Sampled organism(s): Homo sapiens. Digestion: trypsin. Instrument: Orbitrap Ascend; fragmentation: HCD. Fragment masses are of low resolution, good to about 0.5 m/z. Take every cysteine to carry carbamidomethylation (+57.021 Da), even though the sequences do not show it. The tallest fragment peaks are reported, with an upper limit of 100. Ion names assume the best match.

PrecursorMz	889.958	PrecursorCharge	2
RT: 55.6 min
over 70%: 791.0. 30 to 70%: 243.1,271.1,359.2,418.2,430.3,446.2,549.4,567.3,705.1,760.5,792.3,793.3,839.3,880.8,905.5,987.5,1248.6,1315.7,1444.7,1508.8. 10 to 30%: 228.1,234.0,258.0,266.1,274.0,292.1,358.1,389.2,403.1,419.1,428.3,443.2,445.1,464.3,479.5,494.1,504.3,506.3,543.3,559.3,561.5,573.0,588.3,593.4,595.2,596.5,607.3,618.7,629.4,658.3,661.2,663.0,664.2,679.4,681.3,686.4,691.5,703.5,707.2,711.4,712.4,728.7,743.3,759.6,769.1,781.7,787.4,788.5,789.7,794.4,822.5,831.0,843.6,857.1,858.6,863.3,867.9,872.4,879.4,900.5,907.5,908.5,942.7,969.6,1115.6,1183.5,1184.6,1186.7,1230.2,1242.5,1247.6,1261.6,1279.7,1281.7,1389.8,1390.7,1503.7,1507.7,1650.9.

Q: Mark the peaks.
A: {"y3": 359.2, "y4": 430.3, "y5": 543.3, "y6": 658.3, "y7": 787.4, "y8": 900.5, "y9": 987.5, "y10": 1115.6, "y11": 1186.7, "y12": 1315.7, "y13": 1444.7, "y14^2": 791.0, "y15^2": 839.3, "b4": 464.3, "b5": 593.4, "b6": 664.2, "b7": 792.3, "b8": 879.4, "y9-H2O": 969.6, "b4-H2O": 446.2, "parent-H2O^2": 880.8}

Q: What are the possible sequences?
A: TPK(+8.01)EEAQSLEDLAGFK(+8.01)
Certainty: almost certain, 99%

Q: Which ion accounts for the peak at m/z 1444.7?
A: mz=1444.7; ion=y13; description=the last 13 residues (EEAQSLEDLAGFK), charge 1+

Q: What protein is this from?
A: Proliferation marker protein Ki-67 (MKI67, P46013), residues 1091 to 1106.

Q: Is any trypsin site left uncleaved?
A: There are none.

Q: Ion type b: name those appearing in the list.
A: b4, b5, b6, b7 and b8.